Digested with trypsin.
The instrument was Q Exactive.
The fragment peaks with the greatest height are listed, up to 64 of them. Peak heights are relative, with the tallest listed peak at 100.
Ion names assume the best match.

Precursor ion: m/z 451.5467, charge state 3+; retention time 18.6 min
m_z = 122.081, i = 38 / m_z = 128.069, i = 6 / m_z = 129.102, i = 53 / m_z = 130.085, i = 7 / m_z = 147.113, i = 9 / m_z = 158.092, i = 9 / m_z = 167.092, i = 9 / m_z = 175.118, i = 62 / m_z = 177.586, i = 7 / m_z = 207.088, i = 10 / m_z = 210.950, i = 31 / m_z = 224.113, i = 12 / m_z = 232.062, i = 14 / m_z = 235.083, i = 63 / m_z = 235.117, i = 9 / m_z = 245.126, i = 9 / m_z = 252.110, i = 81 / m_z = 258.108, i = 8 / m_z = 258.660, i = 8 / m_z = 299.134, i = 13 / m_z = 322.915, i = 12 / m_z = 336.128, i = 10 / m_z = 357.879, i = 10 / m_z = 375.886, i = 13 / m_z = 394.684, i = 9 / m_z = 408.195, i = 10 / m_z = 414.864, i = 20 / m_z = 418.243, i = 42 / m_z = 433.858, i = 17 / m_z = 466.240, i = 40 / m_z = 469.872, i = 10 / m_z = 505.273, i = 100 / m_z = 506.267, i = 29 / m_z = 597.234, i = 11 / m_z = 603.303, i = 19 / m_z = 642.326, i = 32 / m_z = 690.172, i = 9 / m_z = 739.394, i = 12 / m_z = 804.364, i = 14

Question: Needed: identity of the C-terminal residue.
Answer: It is arginine (R).

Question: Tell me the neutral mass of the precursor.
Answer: Taking the proton mass 1.00728 off the m/z and then multiplying by 3 gives 1351.618 Da.

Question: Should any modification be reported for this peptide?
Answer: None.

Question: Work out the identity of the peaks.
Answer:
158.09,y1-NH3
175.12,y1
224.11,a2
235.08,b2-NH3
235.12,int PH
245.13,y2-NH3
252.11,b2
336.13,b3-NH3
418.24,y4
505.27,y5
597.23,b6-NH3
642.33,y6
739.39,y7

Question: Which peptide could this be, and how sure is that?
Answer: NHTSSSPHSGVSR - 99%

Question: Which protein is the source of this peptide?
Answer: mitogen-activated protein kinase kinase kinase (Map3k3, A6HK01), residues 126 to 138.

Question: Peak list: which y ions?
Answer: y1, y4, y5, y6 and y7.

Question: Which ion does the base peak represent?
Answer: Identity of m/z 505.273: y5 - the last 5 residues (SGVSR), charge 1+.